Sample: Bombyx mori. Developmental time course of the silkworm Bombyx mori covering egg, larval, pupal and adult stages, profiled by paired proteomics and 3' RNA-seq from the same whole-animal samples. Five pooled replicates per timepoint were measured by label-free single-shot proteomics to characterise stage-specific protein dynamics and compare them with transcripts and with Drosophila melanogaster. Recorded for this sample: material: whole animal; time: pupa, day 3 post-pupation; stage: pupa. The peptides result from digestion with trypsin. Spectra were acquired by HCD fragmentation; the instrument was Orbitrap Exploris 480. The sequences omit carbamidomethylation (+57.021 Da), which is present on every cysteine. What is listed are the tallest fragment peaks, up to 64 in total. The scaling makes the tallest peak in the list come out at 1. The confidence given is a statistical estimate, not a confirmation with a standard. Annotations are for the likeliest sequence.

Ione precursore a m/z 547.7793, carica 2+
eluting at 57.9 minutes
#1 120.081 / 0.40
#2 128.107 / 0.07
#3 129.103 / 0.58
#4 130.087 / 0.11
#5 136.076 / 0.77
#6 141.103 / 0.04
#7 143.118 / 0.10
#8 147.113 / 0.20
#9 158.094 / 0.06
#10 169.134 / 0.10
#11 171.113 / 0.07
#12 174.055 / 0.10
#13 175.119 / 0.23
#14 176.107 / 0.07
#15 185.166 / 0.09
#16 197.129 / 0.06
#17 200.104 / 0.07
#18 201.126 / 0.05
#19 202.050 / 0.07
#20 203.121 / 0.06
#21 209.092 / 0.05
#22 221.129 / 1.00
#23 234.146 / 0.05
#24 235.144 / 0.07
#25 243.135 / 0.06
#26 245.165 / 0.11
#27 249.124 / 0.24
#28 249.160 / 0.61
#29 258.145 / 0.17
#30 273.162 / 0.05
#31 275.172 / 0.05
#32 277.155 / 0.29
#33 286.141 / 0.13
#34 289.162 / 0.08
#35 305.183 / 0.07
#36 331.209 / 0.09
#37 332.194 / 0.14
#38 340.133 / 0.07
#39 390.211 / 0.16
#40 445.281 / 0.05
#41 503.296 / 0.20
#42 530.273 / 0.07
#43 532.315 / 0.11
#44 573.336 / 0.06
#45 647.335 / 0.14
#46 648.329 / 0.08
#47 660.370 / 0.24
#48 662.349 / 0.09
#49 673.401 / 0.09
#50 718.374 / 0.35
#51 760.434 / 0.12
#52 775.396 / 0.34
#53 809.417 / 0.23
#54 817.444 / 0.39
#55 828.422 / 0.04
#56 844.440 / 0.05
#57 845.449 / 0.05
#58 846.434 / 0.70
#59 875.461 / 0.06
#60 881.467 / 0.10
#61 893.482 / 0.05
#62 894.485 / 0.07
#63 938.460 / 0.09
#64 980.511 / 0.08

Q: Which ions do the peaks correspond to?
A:
  120.081 F immonium
  158.094 y1-NH3
  175.119 y1
  221.129 a2
  249.124 b2
  286.141 int(EGV)
  331.209 y3
  573.336 y5
  660.370 y6
  775.396 y7
  828.422 y8-H2O
  846.434 y8

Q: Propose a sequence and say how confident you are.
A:
- TFAN[Deamidated]SLEGVR	near certain

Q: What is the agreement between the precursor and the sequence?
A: +3.3 ppm, based on a calculated m/z of 547.7775.

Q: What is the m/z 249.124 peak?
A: m/z 249.124 represents b2, namely the first 2 residues (TF), charge 1+.

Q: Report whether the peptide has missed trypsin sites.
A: There are none.